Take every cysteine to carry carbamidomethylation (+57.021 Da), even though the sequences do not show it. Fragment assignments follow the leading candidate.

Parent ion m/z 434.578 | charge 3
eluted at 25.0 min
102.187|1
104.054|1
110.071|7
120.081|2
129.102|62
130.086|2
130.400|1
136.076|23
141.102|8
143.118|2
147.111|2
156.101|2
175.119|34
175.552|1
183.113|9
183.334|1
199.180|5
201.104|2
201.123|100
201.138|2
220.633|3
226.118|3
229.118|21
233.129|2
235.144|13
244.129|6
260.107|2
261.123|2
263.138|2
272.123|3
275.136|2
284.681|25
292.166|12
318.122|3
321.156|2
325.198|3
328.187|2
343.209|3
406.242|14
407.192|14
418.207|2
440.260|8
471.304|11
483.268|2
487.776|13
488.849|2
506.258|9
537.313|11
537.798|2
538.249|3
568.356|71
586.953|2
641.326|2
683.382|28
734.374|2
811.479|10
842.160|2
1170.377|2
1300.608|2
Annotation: y1-H2O 129.102 | y1-NH3 130.086 | immonium Y 136.076 | y1 147.111 | a2 201.123 | b2 229.118 | VY-CO internal 235.144 | KD internal 244.129 | VY internal 263.138 | y5 2+ 284.681 | YK internal 292.166 | PAR internal 325.198 | b3 328.187 | y7 2+ 406.242 | YKD internal 407.192 | y4 471.304 | y8 2+ 487.776 | VYKD internal 506.258 | y9 2+ 537.313 | y5 568.356 | y6 683.382 | b6 734.374 | y7 811.479
Sequences that fit:
1. DLVYKDPARPK [confident, 99%]
Modified residues: none
Calculated mass: 1300.7139 Da
Matched intensity: 78%
Neutral mass: 1300.712 Da
Order taken from the database: D1-L2, A8-P10

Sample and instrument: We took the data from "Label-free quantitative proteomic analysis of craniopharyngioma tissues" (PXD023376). The biological source of the sample is Homo sapiens. Sample details: material: tumor tissue; clinical group: adamantinomatous craniopharyngioma. Proteins were subjected to digestion with trypsin. MS instrument: Q Exactive Plus | fragmentation: HCD.